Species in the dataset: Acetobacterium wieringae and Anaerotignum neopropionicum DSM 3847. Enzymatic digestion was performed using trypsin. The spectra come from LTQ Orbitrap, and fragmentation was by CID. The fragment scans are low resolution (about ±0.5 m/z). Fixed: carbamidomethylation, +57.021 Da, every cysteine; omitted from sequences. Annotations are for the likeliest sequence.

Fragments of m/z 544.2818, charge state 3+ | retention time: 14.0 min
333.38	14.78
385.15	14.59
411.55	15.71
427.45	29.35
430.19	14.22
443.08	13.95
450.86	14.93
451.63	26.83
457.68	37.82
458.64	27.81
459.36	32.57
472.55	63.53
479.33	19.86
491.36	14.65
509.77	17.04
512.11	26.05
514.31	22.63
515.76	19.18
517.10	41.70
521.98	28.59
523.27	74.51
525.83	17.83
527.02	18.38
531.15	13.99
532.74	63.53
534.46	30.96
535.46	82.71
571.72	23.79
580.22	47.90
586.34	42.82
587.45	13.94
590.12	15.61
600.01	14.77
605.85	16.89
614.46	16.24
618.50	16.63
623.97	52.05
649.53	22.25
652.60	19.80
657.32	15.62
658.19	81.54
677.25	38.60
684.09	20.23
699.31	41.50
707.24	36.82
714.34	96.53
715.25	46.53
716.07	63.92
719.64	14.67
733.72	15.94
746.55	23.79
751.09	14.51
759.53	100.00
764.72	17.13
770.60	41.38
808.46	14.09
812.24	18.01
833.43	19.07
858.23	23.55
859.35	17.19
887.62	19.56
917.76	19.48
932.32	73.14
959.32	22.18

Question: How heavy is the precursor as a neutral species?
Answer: 1629.824 Da, obtained as 3 × (m/z − 1.00728).

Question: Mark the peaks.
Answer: {"385.15": "y3", "586.34": "y5", "714.34": "y6", "932.32": "y8", "531.15": "y9 2+", "658.19": "y11 2+", "716.07": "y12 2+", "759.53": "y13 2+", "699.31": "b6", "770.60": "b7", "459.36": "b8 2+", "523.27": "b9 2+", "623.97": "b11 2+", "580.22": "y10 2+ or b10 2+", "587.45": "y5 isotope", "715.25": "y6 isotope"}

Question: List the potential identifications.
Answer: {"LSDRVQAM(ox)QNSPIR": "99%"}

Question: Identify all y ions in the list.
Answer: y3, y5, y6, y8, y9, y11, y12 and y13.

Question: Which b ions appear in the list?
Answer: b6, b7, b8, b9 and b11.

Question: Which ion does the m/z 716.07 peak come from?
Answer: m/z 716.07 is assigned as y12 2+, that is, the last 12 residues (DRVQAMQNSPIR), charge 2+.